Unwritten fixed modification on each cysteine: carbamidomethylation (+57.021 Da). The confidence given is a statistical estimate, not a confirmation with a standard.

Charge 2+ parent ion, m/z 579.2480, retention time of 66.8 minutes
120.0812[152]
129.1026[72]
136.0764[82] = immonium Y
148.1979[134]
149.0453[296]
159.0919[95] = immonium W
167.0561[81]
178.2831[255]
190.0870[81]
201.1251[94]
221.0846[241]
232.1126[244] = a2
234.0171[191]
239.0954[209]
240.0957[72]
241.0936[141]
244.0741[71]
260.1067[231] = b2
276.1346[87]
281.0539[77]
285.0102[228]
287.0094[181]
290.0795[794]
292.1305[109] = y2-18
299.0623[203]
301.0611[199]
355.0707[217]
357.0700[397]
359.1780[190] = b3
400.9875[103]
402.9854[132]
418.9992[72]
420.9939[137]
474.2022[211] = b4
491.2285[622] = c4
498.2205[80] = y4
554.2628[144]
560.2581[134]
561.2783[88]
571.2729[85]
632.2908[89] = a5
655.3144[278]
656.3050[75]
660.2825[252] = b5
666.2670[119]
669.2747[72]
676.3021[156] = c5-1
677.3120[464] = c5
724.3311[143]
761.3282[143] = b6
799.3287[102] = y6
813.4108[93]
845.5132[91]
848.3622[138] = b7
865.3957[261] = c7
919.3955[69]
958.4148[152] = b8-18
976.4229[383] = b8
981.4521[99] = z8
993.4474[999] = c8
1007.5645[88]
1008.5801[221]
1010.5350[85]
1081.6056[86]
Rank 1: CVVDWTSQY [0.99]
Chemical formula: C51H72N12O17S | Precursor mass error: -3.9 ppm | Matched intensity: 43% | Backbone bonds with an ion: 8 of 8 | Protein match: Palmitoyltransferase ZDHHC13 (ZDHHC13, Q8IUH4) | Location: 599-607 | Taxon: Homo sapiens | Measured neutral mass: 1156.481 Da | Stretches of unproven order: none

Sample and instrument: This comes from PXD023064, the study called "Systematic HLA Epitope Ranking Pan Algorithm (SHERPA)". In terms of species, the sample is from Homo sapiens. Enzyme field: none; sample not digested. Measured on Orbitrap Fusion Lumos (EThcD).